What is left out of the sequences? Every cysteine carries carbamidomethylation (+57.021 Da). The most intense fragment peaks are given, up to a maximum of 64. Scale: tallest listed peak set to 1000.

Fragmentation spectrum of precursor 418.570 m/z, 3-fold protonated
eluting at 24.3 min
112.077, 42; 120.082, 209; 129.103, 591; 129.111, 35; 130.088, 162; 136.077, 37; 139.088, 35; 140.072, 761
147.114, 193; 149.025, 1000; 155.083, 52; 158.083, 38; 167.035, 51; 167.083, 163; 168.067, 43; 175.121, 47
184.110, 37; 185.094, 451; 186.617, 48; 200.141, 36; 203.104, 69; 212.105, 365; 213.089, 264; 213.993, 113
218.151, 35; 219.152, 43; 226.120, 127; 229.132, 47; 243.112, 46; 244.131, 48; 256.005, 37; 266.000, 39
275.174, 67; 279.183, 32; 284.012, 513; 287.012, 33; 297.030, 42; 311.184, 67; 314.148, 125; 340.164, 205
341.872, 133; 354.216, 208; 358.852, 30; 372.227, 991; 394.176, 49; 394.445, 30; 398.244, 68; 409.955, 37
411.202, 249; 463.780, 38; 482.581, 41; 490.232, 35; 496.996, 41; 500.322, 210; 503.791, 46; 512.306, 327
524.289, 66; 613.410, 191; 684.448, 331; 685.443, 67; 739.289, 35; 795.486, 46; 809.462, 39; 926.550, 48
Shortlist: {"ETPNQALKPGAK": "near certain, 99%"}
Cleavages seen: 9 of 11
Measured neutral mass: 1252.688 Da
Residues the ladder does not order: E1-T2, N4-Q5
Peak identities:
* 129.103 = y1-H2O
* 130.088 = y1-NH3
* 147.114 = y1
* 186.617 = y4++
* 200.141 = y2-H2O
* 203.104 = a2
* 213.089 = b2-H2O
* 218.151 = y2
* 226.120 = internal PGA
* 275.174 = y3
* 314.148 = internal NQA
* 340.164 = internal PNQ
* 341.872 = y10+++
* 354.216 = y4-H2O
* 372.227 = y4
* 398.244 = y8-NH3++
* 411.202 = internal PNQA
* 463.780 = y9++
* 500.322 = y5
* 503.791 = y10-NH3++
* 512.306 = y10++
* 524.289 = internal PNQAL
* 613.410 = y6
* 684.448 = y7
* 795.486 = y8-NH3
* 926.550 = y9

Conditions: Derived from Homo sapiens. Method used for fragmentation: HCD.